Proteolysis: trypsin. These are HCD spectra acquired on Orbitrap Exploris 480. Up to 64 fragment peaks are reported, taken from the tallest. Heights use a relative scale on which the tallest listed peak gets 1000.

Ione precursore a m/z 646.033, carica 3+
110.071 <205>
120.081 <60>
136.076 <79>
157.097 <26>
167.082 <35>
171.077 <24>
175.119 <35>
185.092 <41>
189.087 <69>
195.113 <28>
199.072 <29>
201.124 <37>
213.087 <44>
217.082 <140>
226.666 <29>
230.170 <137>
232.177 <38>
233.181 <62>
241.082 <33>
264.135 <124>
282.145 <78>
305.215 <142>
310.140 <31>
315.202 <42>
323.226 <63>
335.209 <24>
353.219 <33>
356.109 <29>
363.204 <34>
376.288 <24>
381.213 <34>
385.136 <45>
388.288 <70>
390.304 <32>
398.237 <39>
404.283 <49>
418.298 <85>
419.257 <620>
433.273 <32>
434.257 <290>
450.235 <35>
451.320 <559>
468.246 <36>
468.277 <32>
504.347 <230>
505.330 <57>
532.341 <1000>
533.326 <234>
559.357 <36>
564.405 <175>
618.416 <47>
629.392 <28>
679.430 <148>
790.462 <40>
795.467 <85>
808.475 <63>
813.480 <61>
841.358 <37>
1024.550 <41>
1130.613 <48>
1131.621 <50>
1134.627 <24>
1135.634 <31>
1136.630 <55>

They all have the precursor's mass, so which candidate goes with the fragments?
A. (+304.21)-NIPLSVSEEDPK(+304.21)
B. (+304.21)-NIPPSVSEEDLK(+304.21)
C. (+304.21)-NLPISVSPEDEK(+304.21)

Chosen: B ((+304.21)-NIPPSVSEEDLK(+304.21)). In terms of matched b and y ions, the counts are 4 for A, 9 for B and 4 for C.

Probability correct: 0.99
Marked peaks:
mz,ion
157.097,PS-CO internal
167.082,PS-H2O internal
185.092,PS internal
189.087,SE-CO internal
195.113,PP internal
199.072,SE-H2O internal
217.082,SE internal
264.135,PPS-H2O internal
282.145,PPS internal
305.215,intact tag
381.213,PPSV internal
419.257,b1
451.320,y1
468.246,PPSVS internal
504.347,a2
532.341,b2
564.405,y2
629.392,b3
679.430,y3
790.462,y4-H2O
795.467,b5-H2O
808.475,y4
813.480,b5
1024.550,y6